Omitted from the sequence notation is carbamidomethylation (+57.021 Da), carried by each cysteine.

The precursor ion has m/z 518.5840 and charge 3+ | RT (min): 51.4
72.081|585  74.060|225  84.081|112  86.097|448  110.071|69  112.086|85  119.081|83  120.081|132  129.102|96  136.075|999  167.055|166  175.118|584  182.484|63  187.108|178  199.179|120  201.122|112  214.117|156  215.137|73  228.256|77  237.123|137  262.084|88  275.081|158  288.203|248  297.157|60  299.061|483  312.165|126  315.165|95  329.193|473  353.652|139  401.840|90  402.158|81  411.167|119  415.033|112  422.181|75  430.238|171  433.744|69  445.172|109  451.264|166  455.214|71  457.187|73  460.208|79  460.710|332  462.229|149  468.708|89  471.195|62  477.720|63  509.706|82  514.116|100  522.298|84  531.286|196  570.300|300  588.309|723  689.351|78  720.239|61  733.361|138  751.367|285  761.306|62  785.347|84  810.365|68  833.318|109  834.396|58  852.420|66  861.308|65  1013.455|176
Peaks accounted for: 136.075 = imm Y, 588.309 = y6, 72.081 = imm V, 175.118 = y1, 329.193 = y3, 86.097 = imm L/I, 570.300 = y6-H2O, 751.367 = y7, 74.060 = imm T, 531.286 = y5, 430.238 = y4, 275.081 = internal CGG, 214.117 = b3, 733.361 = y7-H2O, 312.165 = y3-NH3, 201.122 = internal VT, 315.165 = b4, 262.084 = internal TC, 112.086 = imm R-NH3, 785.347 = b9-H2O, 457.187 = b5-H2O, 215.137 = internal LT, 852.420 = y8, 297.157 = b4-H2O, 834.396 = y8-H2O
Peptide call: GGVTCGGLTYGTTPGR - 99%
Theoretical neutral mass: 1552.7304 Da
Error: -0.1 ppm
Cleavages seen: 9 of 15
Observed mass: 1552.730 Da
Order not fixed by the main ion series: G1-V3, C5-L8, P14-G15

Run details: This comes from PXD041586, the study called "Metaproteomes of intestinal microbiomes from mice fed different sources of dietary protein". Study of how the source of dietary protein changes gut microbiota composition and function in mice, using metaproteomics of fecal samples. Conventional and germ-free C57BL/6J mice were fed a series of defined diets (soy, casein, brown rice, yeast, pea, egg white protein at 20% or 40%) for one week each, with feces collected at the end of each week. The sample: strain: C57BL/6J; material: feces; treatment: 20% casein protein diet. Peptides were produced with trypsin as the protease. Fragmentation was carried out by HCD, with Q Exactive HF as the instrument.